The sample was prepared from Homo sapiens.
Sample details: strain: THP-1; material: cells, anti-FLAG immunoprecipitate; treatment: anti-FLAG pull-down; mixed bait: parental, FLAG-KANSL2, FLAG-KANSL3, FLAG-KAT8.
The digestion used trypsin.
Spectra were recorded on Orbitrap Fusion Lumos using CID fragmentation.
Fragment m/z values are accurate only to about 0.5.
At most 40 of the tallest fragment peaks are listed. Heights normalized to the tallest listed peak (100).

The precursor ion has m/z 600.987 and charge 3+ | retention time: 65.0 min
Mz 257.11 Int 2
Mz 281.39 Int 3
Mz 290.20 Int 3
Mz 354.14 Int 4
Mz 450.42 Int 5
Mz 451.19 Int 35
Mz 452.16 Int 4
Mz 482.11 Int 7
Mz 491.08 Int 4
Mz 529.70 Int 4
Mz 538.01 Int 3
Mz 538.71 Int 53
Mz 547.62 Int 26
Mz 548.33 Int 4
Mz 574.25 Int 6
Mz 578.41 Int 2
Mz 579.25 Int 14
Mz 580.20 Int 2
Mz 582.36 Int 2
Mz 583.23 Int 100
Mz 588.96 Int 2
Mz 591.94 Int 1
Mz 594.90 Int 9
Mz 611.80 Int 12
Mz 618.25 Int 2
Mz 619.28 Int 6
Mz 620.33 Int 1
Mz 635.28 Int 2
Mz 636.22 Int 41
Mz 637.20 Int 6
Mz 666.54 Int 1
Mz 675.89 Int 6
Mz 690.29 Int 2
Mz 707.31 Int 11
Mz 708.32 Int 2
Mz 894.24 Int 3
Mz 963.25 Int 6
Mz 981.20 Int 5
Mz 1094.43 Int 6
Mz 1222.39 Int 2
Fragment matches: {"y1": 451.19, "y2": 579.25, "y2++": 290.20, "y4": 707.31, "y4++": 354.14, "b5": 894.24, "b6": 981.20, "b6++": 491.08, "b7": 1094.43, "b7++": 547.62, "b9": 1222.39, "b9++": 611.80, "b10++": 675.89, "y3-NH3": 619.28, "y4-NH3": 690.29, "b6-H2O": 963.25, "b6-H2O++": 482.11, "b7-H2O++": 538.71, "y8++ or b8++": 583.23, "b3 or y3": 636.22, "precursor-H2O+++": 594.90, "y1 M+1": 452.16, "y2 M+1": 580.20, "y3-NH3 M+1": 620.33, "y4 M+1": 708.32}
Best match: [+304.2071]-SEDEESLAGQK[+304.2071] [99%]
PTMs: a TMTpro tag on the N-terminus and a TMTpro tag on K11
Formula: C63[13C]14H127N15[15N]4O29
Matched intensity: 89%
Cleavages seen: 5 of 10
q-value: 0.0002